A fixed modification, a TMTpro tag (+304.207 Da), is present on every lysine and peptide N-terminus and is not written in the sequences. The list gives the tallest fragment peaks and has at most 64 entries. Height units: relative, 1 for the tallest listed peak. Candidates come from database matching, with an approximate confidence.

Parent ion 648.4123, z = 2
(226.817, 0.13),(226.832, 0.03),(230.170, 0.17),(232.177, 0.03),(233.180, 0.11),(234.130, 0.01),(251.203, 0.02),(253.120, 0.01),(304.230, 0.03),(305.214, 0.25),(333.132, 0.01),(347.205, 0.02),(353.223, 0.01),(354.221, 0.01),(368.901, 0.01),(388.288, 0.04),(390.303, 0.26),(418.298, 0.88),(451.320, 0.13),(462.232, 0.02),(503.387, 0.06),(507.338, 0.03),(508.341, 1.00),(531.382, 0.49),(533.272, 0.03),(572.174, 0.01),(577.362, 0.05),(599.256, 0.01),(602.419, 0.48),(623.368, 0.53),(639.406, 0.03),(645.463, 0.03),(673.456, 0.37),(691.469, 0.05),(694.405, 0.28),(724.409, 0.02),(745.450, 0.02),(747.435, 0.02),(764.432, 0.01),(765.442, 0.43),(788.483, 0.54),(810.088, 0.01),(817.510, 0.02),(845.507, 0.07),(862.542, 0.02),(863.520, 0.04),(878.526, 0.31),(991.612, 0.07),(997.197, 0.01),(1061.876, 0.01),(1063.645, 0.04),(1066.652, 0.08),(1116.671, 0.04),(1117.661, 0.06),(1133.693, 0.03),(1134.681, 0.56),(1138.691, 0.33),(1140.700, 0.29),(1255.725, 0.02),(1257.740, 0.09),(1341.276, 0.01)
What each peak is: y1 +K 451.32, y2 +G 508.34, y3 +N[Deamidated] 623.37, y4 +A 694.41, y5 +A 765.44, y6 +I 878.53, b1 +L 418.30, b2 +I 531.38, b3 +A 602.42, b4 +A 673.46, b5 +N[Deamidated] 788.48, b6 +G 845.51, a1 390.30, a2 503.39, a4 645.46, a6 817.51, prec-H2O²⁺ 639.41, cleaved tag 305.21
Top candidate: LIAAN[Deamidated]GK
Reliability: 0.99
PTMs: deamidation on N5
Formula: C46[13C]14H104N10[15N]4O16
Precursor mass error: -0.4 ppm
Intensity explained: 70%
Source protein: FecR protein domain-containing protein (Bd3031, Q6MIW4)
Measured neutral mass: 1294.810 Da
Residues the ladder does not order: none

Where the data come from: Cleavage enzyme: trypsin. Instrument = Orbitrap Fusion Lumos.